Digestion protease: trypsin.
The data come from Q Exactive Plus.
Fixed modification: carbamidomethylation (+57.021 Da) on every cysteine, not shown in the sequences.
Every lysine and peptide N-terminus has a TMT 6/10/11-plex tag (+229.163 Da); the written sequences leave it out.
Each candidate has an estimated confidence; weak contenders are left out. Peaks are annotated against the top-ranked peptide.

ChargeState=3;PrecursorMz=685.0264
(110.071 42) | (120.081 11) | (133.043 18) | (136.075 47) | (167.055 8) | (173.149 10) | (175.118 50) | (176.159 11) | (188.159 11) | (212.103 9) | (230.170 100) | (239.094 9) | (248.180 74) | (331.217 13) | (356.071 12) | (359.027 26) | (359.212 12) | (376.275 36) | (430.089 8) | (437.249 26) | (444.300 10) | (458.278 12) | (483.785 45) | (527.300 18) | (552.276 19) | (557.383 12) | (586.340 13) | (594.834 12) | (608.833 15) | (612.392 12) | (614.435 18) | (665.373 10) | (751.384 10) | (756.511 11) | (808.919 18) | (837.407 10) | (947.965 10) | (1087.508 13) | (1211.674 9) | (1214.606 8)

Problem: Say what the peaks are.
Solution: 175.118 y1 +R, 437.249 y3 +YV, 552.276 y4 +D, 837.407 y7 +LGD, 1087.508 y9 +SY, 483.785 b4^2+, 527.300 b5^2+ +S, 608.833 b6^2+ +Y, 665.373 b7^2+ +L, 808.919 b10^2+ +GDD, 136.075 imm. Y, 230.170 whole tag

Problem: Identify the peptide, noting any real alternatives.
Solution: KTYDSYLGDDYVR
Est. probability: 0.99